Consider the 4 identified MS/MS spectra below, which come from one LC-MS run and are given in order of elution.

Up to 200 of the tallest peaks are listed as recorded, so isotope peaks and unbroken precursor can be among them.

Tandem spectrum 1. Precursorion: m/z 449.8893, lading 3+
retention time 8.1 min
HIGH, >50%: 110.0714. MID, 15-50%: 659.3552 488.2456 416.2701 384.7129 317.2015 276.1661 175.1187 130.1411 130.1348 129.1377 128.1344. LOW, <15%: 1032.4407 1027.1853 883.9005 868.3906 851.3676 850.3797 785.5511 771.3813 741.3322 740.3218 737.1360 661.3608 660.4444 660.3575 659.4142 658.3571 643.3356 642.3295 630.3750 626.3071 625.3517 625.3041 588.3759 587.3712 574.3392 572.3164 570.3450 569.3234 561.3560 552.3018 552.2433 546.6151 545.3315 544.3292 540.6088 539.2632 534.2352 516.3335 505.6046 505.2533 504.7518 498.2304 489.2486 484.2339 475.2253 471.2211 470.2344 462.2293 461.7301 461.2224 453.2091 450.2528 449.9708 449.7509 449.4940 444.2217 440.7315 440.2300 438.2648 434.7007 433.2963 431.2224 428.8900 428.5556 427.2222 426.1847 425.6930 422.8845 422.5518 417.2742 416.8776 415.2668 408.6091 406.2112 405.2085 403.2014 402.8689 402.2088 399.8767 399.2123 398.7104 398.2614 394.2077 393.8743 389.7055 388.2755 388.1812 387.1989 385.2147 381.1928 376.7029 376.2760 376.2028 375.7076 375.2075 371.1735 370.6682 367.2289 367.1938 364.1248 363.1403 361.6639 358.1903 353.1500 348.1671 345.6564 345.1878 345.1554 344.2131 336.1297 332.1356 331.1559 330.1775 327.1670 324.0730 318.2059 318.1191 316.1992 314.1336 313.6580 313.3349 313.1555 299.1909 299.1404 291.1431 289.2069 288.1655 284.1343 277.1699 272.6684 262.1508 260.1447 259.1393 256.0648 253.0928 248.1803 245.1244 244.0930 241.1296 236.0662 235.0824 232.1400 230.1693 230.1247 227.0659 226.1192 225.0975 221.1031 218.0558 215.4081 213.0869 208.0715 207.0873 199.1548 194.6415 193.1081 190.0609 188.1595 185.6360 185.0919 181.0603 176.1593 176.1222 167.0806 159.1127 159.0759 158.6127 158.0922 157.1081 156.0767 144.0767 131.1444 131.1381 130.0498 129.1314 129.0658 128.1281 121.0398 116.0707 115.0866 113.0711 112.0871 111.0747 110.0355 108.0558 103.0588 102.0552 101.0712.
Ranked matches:
- [TMT6plex]-SVQDHM[Oxidation]ETR (99%)
Chemical formula: C51[13C]4H91N16[15N]O20S
Protein match: Tyrosine-protein kinase BAZ1B (BAZ1B, Q9UIG0)
Position in protein: 761-769
Taxon: Homo sapiens
Observed mass: 1346.646 Da
Order taken from the database: none
Explained peaks: Q immonium (101.0712); E immonium (102.0552); E immonium iso1 (103.0588); H immonium (110.0714); H immonium iso1 (111.0747); R-NH3 immonium (112.0871); reporter (128.1281); reporter (128.1344); reporter (129.1314); reporter (129.1377); reporter (130.1348); reporter (130.1411); reporter (131.1381); reporter (131.1444); y1-H2O (157.1081); y1-NH3 (158.0922); y1 (175.1187); y1 iso1 (176.1222); int(DH-CO) (225.0975); intact tag (230.1693); int(QD) (244.0930); int(DH) (253.0928); y2-NH3 (259.1393); y2-NH3 iso1 (260.1447); y2 (276.1661); y2 iso1 (277.1699); a1 (289.2069); y5-CH4SO 2+ (313.1555); y5-CH4SO 2+ iso1 (313.6580); b1 (317.2015); b1 iso1 (318.2059); y5 2+ (345.1554); y5 2+ iso1 (345.6564); y3-H2O (387.1989); y3-NH3 (388.1812); a2 (388.2755); b5-H2O 2+ (389.7055); b2-H2O (398.2614); b5 2+ (398.7104); b5 2+ iso1 (399.2123); y3 (405.2085); y3 iso1 (406.2112); b2 (416.2701); b2 iso1 (417.2742); parent-CH4SO 3+ (428.5556); parent-CH4SO 3+ iso1 (428.8900); y4-CH4SO (488.2456); y4-CH4SO iso1 (489.2486); a3 (516.3335); y4-H2O (534.2352); b3 (544.3292); b3 iso1 (545.3315); y4 (552.2433); y5-CH4SO (625.3041); y5-CH4SO iso1 (626.3071); b4-NH3 (642.3295); b4-NH3 iso1 (643.3356); b4 (659.3552); b4 iso1 (660.3575); b4 iso2 (661.3608); y7-CH4SO (868.3906)

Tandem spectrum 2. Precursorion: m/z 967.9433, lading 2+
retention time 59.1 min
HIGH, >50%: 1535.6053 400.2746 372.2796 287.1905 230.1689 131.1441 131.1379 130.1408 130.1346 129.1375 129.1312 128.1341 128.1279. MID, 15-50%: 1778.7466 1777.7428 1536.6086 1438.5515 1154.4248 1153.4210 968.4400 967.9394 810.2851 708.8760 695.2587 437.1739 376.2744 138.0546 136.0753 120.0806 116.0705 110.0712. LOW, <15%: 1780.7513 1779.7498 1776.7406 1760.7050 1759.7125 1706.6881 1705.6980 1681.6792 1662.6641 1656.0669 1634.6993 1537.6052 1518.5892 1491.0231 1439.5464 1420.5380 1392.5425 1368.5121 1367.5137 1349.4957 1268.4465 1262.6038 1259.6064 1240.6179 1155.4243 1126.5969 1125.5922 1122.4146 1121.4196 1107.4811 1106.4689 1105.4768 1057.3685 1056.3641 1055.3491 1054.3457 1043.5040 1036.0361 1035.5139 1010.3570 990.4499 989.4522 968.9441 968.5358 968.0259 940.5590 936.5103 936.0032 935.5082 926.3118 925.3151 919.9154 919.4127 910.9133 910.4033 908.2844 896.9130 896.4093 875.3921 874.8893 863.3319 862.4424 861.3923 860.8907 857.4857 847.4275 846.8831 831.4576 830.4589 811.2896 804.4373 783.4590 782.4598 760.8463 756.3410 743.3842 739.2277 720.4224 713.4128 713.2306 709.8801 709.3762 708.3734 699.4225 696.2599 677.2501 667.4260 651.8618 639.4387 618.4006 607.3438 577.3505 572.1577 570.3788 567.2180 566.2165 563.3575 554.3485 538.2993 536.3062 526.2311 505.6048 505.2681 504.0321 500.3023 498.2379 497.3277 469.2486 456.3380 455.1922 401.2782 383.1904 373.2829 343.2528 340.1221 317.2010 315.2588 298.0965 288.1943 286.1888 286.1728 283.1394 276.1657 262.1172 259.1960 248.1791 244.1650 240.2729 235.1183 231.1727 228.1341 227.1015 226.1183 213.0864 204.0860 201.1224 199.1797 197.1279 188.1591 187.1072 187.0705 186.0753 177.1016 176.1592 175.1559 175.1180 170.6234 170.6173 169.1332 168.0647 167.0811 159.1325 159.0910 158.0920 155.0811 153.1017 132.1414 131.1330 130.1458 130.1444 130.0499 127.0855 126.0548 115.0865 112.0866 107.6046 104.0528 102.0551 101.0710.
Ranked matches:
- [TMT6plex]-GIPGLDVEDDEEGGGGAP plus a sodium ion in place of a proton (+21.982 Da), site not determined (90%)
Protein match: A-kinase anchor protein 8-like (AKAP8L, Q9ULX6)
Position in protein: 629-646
Taxon: Homo sapiens
Observed mass: 1933.872 Da
Explained peaks: E immonium (102.0551); y1 (116.0705); int(PG-CO) (127.0855); reporter (128.1279); reporter (128.1341); reporter (129.1312); reporter (129.1375); reporter (130.1346); reporter (130.1408); reporter (130.1444); reporter (130.1458); reporter (131.1330); reporter (131.1379); reporter (131.1441); reporter iso1 (132.1414); int(PG) (155.0811); y2 (187.1072); y3-H2O (226.1183); intact tag (230.1689); intact tag iso1 (231.1727); a1 (259.1960); y4-H2O (283.1394); b1 (287.1905); b1 iso1 (288.1943); a2 (372.2796); a2 iso1 (373.2829); int(PGLD) (383.1904); b2 (400.2746); b2 iso1 (401.2782); b3 (497.3277); b4 (554.3485); y7 (566.2165); y7 iso1 (567.2180); a5 (639.4387); b5 (667.4260); y8-H2O (677.2501); y8 (695.2587); y8 iso1 (696.2599); b6 (782.4598); b6 iso1 (783.4590); y9 (810.2851); y9 iso1 (811.2896); y10 (925.3151); y10 iso1 (926.3118); parent 2+ (967.9394); parent 2+ iso1 (968.4400); parent 2+ iso2 (968.9441); y11 (1054.3457); y11 iso1 (1055.3491); b9 (1125.5922); b9 iso1 (1126.5969); y12 (1153.4210); y12 iso1 (1154.4248); y12 iso2 (1155.4243); b10 (1240.6179); y13 (1268.4465); y15-H2O (1420.5380); y15 (1438.5515); y15 iso1 (1439.5464); y16 (1535.6053); y16 iso1 (1536.6086); y16 iso2 (1537.6052)

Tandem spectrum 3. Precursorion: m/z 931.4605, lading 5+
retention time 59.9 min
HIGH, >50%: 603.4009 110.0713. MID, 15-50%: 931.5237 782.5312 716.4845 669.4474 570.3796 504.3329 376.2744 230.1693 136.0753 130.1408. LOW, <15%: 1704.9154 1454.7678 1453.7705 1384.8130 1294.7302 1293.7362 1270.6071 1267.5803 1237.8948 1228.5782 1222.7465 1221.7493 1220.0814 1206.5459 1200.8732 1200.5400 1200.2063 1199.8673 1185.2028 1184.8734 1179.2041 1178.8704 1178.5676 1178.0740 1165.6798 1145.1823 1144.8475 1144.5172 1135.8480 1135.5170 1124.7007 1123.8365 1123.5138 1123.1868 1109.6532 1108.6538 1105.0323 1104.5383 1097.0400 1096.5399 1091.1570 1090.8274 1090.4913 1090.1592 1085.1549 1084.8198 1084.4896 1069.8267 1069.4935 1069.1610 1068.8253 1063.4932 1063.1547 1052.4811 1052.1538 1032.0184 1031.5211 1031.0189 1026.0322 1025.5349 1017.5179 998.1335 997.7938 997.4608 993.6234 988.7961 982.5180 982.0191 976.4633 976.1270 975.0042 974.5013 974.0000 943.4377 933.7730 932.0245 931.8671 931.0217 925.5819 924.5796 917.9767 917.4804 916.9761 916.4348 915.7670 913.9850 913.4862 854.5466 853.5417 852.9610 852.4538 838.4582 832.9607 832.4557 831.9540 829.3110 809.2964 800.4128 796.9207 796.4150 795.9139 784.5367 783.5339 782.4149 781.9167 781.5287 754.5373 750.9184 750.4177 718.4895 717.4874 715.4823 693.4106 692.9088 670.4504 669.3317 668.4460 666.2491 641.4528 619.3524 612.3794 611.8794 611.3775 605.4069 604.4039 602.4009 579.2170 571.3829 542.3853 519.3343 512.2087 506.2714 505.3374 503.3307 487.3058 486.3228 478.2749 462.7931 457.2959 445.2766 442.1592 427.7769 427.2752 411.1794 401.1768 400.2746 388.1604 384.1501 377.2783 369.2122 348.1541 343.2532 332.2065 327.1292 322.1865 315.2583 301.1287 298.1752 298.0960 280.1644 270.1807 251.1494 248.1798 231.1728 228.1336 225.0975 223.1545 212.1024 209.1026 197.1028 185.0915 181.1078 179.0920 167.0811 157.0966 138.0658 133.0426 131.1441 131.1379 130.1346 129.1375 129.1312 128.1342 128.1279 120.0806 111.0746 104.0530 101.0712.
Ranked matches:
- [TMT6plex]-LGGIVLPNDGQC[Carbamidomethyl]HLENNMYTM[Oxidation]SHYYDYPSIAHLVQK[TMT6plex] picked at isotope +1 (85%)
- [TMT6plex]-LGGIVLPNDGQC[Carbamidomethyl]HLENNM[Oxidation]YTMSHYYDYPSIAHLVQK[TMT6plex] picked at isotope +1 (15%)
The fragments leave the site open.
Chemical formula: C201[13C]8H317N51[15N]2O61S3
Protein match: Integrin beta-1 (ITGB1, P05556)
Position in protein: 290-325
Taxon: Homo sapiens
Observed mass: 4652.266 Da (M+1 peak)
Order taken from the database: P7-N8, T20-M21
Explained peaks (top candidate): Q immonium (101.0712); M immonium (104.0530); H immonium (110.0713); H immonium iso1 (111.0746); reporter (128.1279); reporter (128.1342); reporter (129.1312); reporter (129.1375); reporter (130.1346); reporter (130.1408); reporter (131.1379); reporter (131.1441); C(cam) immonium (133.0426); Y immonium (136.0753); int(PS-CO) (157.0966); int(PS-H2O) (167.0811); int(AH-CO) (181.1078); int(PS) (185.0915); int(SH-CO) (197.1028); int(AH) (209.1026); int(PN) (212.1024); int(HL-CO) (223.1545); int(SH) (225.0975); int(VQ) (228.1336); intact tag (230.1693); intact tag iso1 (231.1728); int(HL) (251.1494); int(GIV) (270.1807); int(PSI-H2O) (280.1644); int(C[Carbamidomethyl]H) (298.0960); int(PSI) (298.1752); int(HY) (301.1287); a1 (315.2583); int(IAH) (322.1865); int(PND) (327.1292); b1 (343.2532); int(YPS) (348.1541); int(PSIA) (369.2122); y1 (376.2744); y1 iso1 (377.2783); int(PNDG) (384.1501); int(SHY) (388.1604); b2 (400.2746); int(C[Carbamidomethyl]HL) (411.1794); y5 2+ (427.2752); y5 2+ iso1 (427.7769); int(YYD) (442.1592); b3 (457.2959); y6 2+ (462.7931); int(HLVQ) (478.2749); y2-H2O (486.3228); y2-NH3 (487.3058); y2 (504.3329); y2 iso1 (505.3374); int(PSIAH) (506.2714); int(PNDGQ) (512.2087); y7 2+ (519.3343); a4 (542.3853); b4 (570.3796); b4 iso1 (571.3829); int(HYYD) (579.2170); y3 (603.4009); y3 iso1 (604.4039); y3 iso2 (605.4069); y9 2+ (611.3775); y9 2+ iso1 (611.8794); y9 2+ iso2 (612.3794); int(PSIAHL) (619.3524); a5 (641.4528); b5 (669.4474); b5 iso1 (670.4504); y10 2+ (692.9088); y10 2+ iso1 (693.4106); y4 (716.4845); y4 iso1 (717.4874); y4 iso2 (718.4895); y11 2+ (750.4177); y11 2+ iso1 (750.9184); a6 (754.5373); b6 (782.5312); b6 iso1 (783.5339); b6 iso2 (784.5367); b13 2+ (795.9139); b13 2+ iso1 (796.4150); b13 2+ iso2 (796.9207); y12 2+ (831.9540); y12 2+ iso1 (832.4557); y12 2+ iso2 (832.9607); b14 2+ (852.4538); b14 2+ iso1 (852.9610); y5 (853.5417); y5 iso1 (854.5466); y13 2+ (913.4862); y13 2+ iso1 (913.9850); b15 2+ (916.9761); b15 2+ iso1 (917.4804); b15 2+ iso2 (917.9767); y6 (924.5796); y6 iso1 (925.5819); b16 2+ (974.0000); b16 2+ iso1 (974.5013); b16 2+ iso2 (975.0042); y14 2+ (982.0191); y14 2+ iso1 (982.5180); b8 (993.6234); b24 3+ (997.4608); b24 3+ iso1 (997.7938); b24 3+ iso2 (998.1335); y15 2+ (1025.5349); y15 2+ iso1 (1026.0322); b17 2+ (1031.0189); b17 2+ iso1 (1031.5211); b17 2+ iso2 (1032.0184); b26 3+ (1090.1592); b26 3+ iso1 (1090.4913); b26 3+ iso2 (1090.8274); b26 3+ iso3 (1091.1570); b18 2+ (1096.5399); b18 2+ iso1 (1097.0400); b9 (1108.6538); b9 iso1 (1109.6532); y8 (1124.7007); b27 3+ (1144.5172); b27 3+ iso1 (1144.8475); b27 3+ iso2 (1145.1823); b10 (1165.6798); b19 2+ (1178.0740); b19 2+ iso1 (1178.5676); b20-NH3 2+ (1220.0814); y9 (1221.7493); y9 iso1 (1222.7465); b11 (1293.7362); b11 iso1 (1294.7302); y10 (1384.8130); b12 (1453.7705); b12 iso1 (1454.7678)

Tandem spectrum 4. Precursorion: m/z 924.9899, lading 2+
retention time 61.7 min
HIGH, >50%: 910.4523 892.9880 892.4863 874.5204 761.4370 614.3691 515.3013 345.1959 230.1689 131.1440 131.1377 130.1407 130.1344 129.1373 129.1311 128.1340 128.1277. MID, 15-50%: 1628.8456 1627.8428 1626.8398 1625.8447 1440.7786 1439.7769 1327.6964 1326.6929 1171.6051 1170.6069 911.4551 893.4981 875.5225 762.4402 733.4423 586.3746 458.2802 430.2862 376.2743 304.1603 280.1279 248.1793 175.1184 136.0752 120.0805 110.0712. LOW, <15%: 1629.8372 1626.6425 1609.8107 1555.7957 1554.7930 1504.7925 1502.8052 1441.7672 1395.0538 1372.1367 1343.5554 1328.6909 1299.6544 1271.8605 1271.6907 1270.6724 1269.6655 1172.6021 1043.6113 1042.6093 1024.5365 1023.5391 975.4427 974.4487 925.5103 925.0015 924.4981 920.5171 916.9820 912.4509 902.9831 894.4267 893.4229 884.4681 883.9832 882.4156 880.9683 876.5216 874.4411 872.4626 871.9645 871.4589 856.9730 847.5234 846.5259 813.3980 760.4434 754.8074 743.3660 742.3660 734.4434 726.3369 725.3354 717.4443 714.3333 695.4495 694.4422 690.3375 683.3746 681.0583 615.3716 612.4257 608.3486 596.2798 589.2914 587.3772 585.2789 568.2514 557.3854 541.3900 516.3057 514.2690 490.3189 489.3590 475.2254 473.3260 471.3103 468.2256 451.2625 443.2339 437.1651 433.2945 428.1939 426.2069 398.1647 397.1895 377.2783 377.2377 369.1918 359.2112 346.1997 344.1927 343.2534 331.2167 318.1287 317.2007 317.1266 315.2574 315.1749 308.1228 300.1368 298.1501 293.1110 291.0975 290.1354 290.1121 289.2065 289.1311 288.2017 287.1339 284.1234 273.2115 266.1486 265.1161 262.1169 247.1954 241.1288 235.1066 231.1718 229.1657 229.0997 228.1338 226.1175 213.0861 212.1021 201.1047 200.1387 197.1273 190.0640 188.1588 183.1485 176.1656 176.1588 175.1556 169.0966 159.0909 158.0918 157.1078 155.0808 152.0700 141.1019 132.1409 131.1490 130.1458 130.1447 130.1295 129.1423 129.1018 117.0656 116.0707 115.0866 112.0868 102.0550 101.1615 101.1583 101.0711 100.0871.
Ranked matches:
- [TMT6plex]-DLGVFIPAPM[Oxidation]AQGMR picked at isotope +1 (95%)
Chemical formula: C79[13C]4H135N20[15N]O22S2
Protein match: Eukaryotic translation initiation factor 4 gamma 2 (EIF4G2, P78344)
Position in protein: 333-347
Taxon: Homo sapiens
Observed mass: 1847.965 Da (M+1 peak)
Order taken from the database: P7-A8, P9-M14
Explained peaks: Q immonium (101.0711); R-NH3 immonium (112.0868); F immonium (120.0805); reporter (128.1277); reporter (128.1340); reporter (129.1311); reporter (129.1373); reporter (129.1423); reporter (130.1295); reporter (130.1344); reporter (130.1407); reporter (130.1447); reporter (130.1458); reporter (131.1377); reporter (131.1440); reporter (131.1490); reporter iso1 (132.1409); y1-H2O (157.1078); y1-NH3 (158.0918); y1 (175.1184); intact tag (230.1689); intact tag iso1 (231.1718); int(PAP) (266.1486); y2-NH3 (289.1311); int(QGM) (317.1266); a1 (317.2007); int(QGM) iso1 (318.1287); b1 (345.1959); b1 iso1 (346.1997); a2 (430.2862); b2 (458.2802); b3 (515.3013); b3 iso1 (516.3057); a4 (586.3746); a4 iso1 (587.3772); b4 (614.3691); b4 iso1 (615.3716); a5 (733.4423); a5 iso1 (734.4434); y7-CH4SO (742.3660); y7-CH4SO iso1 (743.3660); b5 (761.4370); b5 iso1 (762.4402); y8-CH4SO (813.3980); a6 (846.5259); a6 iso1 (847.5234); b6 (874.5204); b6 iso1 (875.5225); b6 iso2 (876.5216); parent-CH4SO 2+ (892.4863); parent-CH4SO 2+ iso1 (892.9880); y9-CH4SO (910.4523); y9-CH4SO iso1 (911.4551); y9-CH4SO iso2 (912.4509); y9 (974.4487); y10-CH4SO (1023.5391); y10-CH4SO iso1 (1024.5365); b8 (1042.6093); b8 iso1 (1043.6113); y11-CH4SO (1170.6069); y11-CH4SO iso1 (1171.6051); y11-CH4SO iso2 (1172.6021); y12-CH4SO (1269.6655); y12-CH4SO iso1 (1270.6724); y13-CH4SO (1326.6929); y13-CH4SO iso1 (1327.6964); y13-CH4SO iso2 (1328.6909); y14-CH4SO (1439.7769); y14-CH4SO iso1 (1440.7786)

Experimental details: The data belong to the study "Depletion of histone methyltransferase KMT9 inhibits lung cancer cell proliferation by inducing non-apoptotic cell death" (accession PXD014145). Sample species: Homo sapiens. Cells lysed in RapiGest/HEPES, reduced (DTT), alkylated (iodoacetamide), two-step trypsin digestion, iST desalting, TMT-10plex labelling, high-pH reversed-phase fractionation; nanoLC C18 on Q Exactive Plus, DDA top-10. Recorded for this sample: strain: A549; material: cells; time: 3 days after transfection; medium: DMEM with 10% fetal calf serum; mixed conditions: siControl and siKMT9alpha knock-down, 4 replicates each. Digestion: trypsin. Which fragmentation method? HCD.